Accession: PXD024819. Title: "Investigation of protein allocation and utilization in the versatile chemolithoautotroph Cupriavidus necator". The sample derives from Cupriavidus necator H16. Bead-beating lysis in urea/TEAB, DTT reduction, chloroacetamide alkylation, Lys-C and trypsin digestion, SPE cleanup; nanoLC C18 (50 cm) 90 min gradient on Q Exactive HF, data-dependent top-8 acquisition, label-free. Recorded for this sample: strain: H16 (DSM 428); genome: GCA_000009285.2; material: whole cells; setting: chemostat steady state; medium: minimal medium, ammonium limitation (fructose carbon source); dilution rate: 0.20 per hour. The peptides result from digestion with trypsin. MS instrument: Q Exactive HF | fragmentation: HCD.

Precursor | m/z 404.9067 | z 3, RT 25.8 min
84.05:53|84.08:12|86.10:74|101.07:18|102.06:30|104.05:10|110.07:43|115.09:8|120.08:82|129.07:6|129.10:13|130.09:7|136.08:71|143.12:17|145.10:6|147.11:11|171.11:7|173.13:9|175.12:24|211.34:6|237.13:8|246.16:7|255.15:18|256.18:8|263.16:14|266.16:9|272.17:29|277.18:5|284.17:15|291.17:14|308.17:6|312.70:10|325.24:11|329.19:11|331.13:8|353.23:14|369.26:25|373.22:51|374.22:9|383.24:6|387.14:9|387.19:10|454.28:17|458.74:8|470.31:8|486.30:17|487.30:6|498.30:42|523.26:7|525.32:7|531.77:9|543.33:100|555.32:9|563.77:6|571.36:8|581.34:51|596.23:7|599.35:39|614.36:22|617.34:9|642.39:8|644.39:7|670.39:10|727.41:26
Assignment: RVLETAGLTPR (prob. 0.99)
Intensity explained: 66%
Bonds covered: 9 of 10
Order not fixed by the main ion series: R1-V2
Labelled peaks:
ion	m/z
Imm-E-H2O	84.05
Imm-L/I	86.10
int(AG-CO)	101.07
Imm-E	102.06
b2-NH3++	120.08
int(AG)	129.07
int(GL-CO)	143.12
int(GL)	171.11
y1+	175.12
y2-NH3+	255.15
b2+	256.18
y5-H2O++	263.16
y2+	272.17
b5-H2O++	291.17
b3+	369.26
y3+	373.22
a4+	470.31
y4+	486.30
b4+	498.30
y5-H2O+	525.32
y5+	543.33
a5+	571.36
b5-H2O+	581.34
b5+	599.35
y6+	614.36
a6+	642.39
b6+	670.39
b7+	727.41